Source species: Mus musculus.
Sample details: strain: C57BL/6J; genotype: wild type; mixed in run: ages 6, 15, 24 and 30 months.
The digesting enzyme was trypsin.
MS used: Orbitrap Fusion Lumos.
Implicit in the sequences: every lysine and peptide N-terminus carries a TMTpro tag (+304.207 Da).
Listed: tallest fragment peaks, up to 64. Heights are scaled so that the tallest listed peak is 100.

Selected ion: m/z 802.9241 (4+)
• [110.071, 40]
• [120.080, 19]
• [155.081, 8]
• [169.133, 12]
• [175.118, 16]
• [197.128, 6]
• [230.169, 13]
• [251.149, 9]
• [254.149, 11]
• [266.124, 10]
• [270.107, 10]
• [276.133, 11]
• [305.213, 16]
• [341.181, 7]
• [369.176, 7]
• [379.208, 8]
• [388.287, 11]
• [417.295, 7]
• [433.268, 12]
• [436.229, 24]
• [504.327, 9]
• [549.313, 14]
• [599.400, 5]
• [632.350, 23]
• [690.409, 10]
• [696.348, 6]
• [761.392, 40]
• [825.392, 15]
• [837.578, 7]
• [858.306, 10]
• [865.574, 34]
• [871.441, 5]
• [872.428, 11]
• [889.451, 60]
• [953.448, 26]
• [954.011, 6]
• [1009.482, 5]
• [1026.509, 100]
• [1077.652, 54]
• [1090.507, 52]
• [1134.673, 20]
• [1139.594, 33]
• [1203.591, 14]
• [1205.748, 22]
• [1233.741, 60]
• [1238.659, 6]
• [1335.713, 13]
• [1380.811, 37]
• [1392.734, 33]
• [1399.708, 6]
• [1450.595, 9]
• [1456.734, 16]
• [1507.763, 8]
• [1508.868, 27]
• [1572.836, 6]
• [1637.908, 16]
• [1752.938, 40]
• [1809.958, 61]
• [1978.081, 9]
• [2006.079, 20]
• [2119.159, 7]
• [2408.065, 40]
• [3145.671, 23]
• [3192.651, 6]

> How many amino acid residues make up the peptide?
It contains 23 residues.

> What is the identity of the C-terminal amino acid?
It is arginine (R).

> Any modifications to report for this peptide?
Yes, the peptide has oxidation on M18.

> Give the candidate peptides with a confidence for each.
#1 QKPDGVFQEDGPVIHQEM(+15.99)IGGFR (secure, 99%)

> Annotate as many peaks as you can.
- 110.071: Imm-H
- 120.080: Imm-F
- 155.081: internal-GP
- 169.133: internal-PV-CO
- 175.118: y_1
- 197.128: internal-PV
- 251.149: internal-IH
- 254.149: internal-GPV
- 266.124: internal-HQ
- 270.107: internal-PDG
- 276.133: internal-FQ
- 305.213: intact tag
- 369.176: internal-PDGV
- 379.208: y_3
- 433.268: b_1
- 436.229: y_4
- 549.313: y_5
- 632.350: y_6-CH4SO
- 696.348: y_6
- 761.392: y_7-CH4SO
- 825.392: y_7
- 837.578: a_2
- 865.574: b_2
- 889.451: y_8-CH4SO
- 953.448: y_8
- 954.011: b_12^2
- 1026.509: y_9-CH4SO
- 1077.652: b_4
- 1090.507: y_9
- 1134.673: b_5
- 1139.594: y_10-CH4SO
- 1203.591: y_10
- 1205.748: a_6
- 1233.741: b_6
- 1238.659: y_11-CH4SO
- 1335.713: y_12-CH4SO
- 1380.811: b_7
- 1392.734: y_13-CH4SO
- 1399.708: y_12
- 1456.734: y_13
- 1507.763: y_14-CH4SO
- 1508.868: b_8
- 1637.908: b_9
- 1752.938: b_10
- 1809.958: b_11
- 1978.081: a_13
- 2006.079: b_13
- 2119.159: b_14

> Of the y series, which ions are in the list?
y1, y3, y4, y5, y6, y7, y8, y9, y10, y12 and y13.